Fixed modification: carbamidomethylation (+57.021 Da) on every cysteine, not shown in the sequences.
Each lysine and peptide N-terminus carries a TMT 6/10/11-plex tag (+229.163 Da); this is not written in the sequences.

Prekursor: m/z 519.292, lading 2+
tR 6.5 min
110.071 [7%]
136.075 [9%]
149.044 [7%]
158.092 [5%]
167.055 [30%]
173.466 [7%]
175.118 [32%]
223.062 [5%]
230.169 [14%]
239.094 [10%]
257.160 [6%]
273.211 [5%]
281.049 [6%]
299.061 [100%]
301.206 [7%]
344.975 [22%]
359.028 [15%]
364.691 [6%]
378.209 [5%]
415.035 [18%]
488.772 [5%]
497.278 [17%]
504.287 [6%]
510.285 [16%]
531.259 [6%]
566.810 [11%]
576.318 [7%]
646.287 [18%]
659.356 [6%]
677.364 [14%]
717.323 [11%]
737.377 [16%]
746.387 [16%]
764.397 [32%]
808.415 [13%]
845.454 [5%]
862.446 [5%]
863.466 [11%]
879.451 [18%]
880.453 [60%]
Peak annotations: y1 175.12, y7 737.38, b1 301.21, b4 576.32, b5 677.36, b6 764.40, b7 863.47, y1-NH3 158.09, y2-NH3 257.16, b5-H2O 659.36, b6-H2O 746.39, b7-H2O 845.45, a1 273.21, p-H2O++ 510.29, tag ion 230.17
Rank 1: ASSTTSVR - 0.99
Elemental formula: C39[13C]4H77N12[15N]O16
Calculated mass: 1036.5716 Da
Cleavages seen: 5 of 7
Protein match: Methyltransferase-like protein (CTHT_0004390, G0RZV9)
Organism: Chaetomium thermophilum
Stretches of unproven order: S2-T4

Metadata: The sample was obtained from Thermochaetoides thermophila. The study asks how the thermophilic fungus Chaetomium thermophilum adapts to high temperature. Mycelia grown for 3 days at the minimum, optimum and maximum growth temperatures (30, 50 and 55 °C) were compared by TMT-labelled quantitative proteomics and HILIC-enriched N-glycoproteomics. The digestion used trypsin. MS/MS on Q Exactive Plus, fragmentation by HCD.